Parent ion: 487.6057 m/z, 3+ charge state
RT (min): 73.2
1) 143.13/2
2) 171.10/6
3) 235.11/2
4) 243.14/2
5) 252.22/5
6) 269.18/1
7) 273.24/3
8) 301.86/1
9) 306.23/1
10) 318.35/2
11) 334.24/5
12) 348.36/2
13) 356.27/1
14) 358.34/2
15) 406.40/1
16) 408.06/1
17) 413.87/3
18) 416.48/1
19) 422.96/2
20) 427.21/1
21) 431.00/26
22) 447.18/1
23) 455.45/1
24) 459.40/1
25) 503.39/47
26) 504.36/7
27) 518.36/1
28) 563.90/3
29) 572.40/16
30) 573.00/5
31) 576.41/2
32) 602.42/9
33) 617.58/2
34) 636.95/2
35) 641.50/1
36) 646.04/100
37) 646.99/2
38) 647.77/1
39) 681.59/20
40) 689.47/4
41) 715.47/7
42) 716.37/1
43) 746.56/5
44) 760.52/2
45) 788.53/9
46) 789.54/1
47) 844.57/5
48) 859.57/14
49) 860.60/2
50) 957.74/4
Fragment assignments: 503.39 y4; 602.42 y5; 715.47 y6; 844.57 y7; 422.96 y7^2+; 957.74 y8; 572.40 y9^2+; 646.04 y10^2+; 681.59 y11^2+; 171.10 b2; 504.36 b4; 746.56 b6; 859.57 b7; 413.87 y7-H2O^2+; 143.13 a2; 716.37 y6 isotope; 860.60 b7 isotope
Best hit: VAFWLELVPHLH
Confidence: 99%
Lower-ranked matches: none
Monoisotopic mass: 1459.7976 Da
Intensity explained: 72%
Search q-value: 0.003
Observed mass: 1459.795 Da
Specificity: one end was not made by the enzyme

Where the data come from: Species listed for the study: Mus musculus and Rattus norvegicus. Sample conditions: material: brain membrane fraction; treatment: affinity purification with anti-NLGN2; method: Orbitrap Elite, CID top10. Enzyme: trypsin. MS2 resolution: low (0.5 m/z tolerance).